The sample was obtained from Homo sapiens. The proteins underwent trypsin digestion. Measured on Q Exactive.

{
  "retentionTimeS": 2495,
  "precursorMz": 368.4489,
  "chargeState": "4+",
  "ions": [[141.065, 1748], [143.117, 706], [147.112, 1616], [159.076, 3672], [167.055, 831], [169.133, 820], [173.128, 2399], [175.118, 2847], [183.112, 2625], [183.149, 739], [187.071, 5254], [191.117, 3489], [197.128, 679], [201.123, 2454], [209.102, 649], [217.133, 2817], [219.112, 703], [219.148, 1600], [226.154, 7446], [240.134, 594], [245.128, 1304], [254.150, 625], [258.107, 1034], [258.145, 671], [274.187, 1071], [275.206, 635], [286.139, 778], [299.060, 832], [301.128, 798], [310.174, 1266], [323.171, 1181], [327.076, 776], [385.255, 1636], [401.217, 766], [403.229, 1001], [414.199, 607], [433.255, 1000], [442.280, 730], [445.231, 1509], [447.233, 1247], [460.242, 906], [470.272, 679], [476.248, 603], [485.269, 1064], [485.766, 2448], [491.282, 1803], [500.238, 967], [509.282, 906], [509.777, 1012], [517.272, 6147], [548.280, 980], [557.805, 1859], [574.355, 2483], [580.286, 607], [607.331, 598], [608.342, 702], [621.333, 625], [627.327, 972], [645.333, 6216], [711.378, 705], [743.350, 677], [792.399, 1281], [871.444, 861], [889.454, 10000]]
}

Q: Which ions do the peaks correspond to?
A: 147.112 [y1 +K] | 310.174 [y2 +Y] | 447.233 [y3 +H] | 548.280 [y4 +T] | 645.333 [y5 +P] | 323.171 [y5 2+] | 792.399 [y6 +F] | 889.454 [y7 +P] | 445.231 [y7 2+] | 509.282 [y8 2+ +K] | 557.805 [y9 2+ +P] | 258.107 [b3 +AGE] | 627.327 [y5-H2O] | 871.444 [y7-H2O] | 286.139 [GEV internal] | 470.272 [PKPF internal] | 580.286 [PFPTH internal] | 743.350 [PFPTHY internal]

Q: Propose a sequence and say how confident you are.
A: AGEVPKPFPTHYK (prob. 99%)

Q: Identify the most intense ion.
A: The ion observed at m/z 889.454 is y7. It represents the last 7 residues (PFPTHYK), charge 1+.

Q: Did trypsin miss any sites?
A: It has none.